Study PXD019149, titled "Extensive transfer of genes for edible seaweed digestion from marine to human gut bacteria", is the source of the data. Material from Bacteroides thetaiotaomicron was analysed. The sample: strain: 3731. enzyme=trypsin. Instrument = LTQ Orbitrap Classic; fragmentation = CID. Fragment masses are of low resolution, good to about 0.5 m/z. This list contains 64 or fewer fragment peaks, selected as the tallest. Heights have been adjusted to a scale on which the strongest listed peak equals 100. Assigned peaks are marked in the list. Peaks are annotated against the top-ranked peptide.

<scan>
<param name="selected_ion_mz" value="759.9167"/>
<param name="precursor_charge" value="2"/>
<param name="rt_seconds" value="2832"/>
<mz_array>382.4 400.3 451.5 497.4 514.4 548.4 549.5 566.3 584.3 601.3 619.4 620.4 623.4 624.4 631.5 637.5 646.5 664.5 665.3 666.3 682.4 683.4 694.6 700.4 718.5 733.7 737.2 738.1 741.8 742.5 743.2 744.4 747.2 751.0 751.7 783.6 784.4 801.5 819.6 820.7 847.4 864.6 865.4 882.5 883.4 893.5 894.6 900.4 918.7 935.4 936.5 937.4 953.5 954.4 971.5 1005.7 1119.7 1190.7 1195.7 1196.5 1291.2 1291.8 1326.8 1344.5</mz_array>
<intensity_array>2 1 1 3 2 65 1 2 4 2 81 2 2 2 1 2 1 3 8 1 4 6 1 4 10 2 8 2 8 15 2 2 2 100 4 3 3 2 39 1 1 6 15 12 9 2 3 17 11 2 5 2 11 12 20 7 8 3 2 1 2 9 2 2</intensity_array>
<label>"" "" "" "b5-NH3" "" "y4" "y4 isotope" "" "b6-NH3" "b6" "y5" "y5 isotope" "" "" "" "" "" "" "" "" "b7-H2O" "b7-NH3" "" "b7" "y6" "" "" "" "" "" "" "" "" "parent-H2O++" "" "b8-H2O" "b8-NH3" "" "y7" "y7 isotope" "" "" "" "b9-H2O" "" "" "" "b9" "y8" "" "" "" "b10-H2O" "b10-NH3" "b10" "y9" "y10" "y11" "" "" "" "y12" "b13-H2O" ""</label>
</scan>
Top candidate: QVTANSVTVAPYIR (confidence 99%)
Elemental formula: C67H111N19O21; Precursor error: -0.9 ppm; Cleavages seen: 9 of 13; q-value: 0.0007; Measured neutral mass: 1517.819 Da; Order taken from the database: Q1-V2, P11-R14